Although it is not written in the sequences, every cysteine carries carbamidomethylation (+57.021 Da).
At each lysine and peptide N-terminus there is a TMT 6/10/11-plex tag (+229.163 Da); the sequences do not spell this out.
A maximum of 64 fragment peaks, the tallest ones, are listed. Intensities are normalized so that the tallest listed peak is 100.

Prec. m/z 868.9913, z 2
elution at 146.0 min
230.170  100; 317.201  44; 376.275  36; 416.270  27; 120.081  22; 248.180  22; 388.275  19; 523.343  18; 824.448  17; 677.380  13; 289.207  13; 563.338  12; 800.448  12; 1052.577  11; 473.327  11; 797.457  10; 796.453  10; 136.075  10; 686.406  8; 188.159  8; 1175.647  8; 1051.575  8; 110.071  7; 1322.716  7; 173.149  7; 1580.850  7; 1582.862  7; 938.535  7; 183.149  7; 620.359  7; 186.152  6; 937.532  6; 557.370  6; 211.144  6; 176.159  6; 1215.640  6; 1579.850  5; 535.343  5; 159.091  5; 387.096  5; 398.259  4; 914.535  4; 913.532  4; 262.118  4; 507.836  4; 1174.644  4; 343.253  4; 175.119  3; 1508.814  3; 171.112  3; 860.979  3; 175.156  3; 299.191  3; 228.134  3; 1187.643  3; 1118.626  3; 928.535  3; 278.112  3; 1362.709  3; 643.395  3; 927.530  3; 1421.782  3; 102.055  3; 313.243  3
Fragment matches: [(376.275, "y1"), (523.343, "y2"), (686.406, "y3"), (800.448, "y4"), (913.532, "y5"), (1174.644, "y8"), (317.201, "b1"), (416.270, "b2"), (563.338, "b3"), (620.359, "b4"), (677.380, "b5"), (824.448, "b6"), (937.532, "b7"), (1051.575, "b8"), (398.259, "b2-H2O"), (289.207, "a1"), (388.275, "a2"), (535.343, "a3"), (796.453, "a6"), (228.134, "int. IN"), (262.118, "int. FGG"), (278.112, "int. NY"), (120.081, "F immonium"), (136.075, "Y immonium"), (230.170, "whole tag"), (797.457, "a6+i"), (914.535, "y5+i"), (938.535, "b7+i")]
Possible identities:
#1 SVFGGFINYFK: 99%
Theoretical neutral mass: 1735.9703 Da | Bond coverage: 10 of 10 | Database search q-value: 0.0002 | Organism: Mus musculus | Precursor neutral mass: 1735.968 Da | Residues whose order the peaks leave open: none

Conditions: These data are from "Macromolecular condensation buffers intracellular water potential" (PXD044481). The analysed material came from Mus musculus. Digestion protease: trypsin. Fragment spectra were generated by HCD and measured on Q Exactive.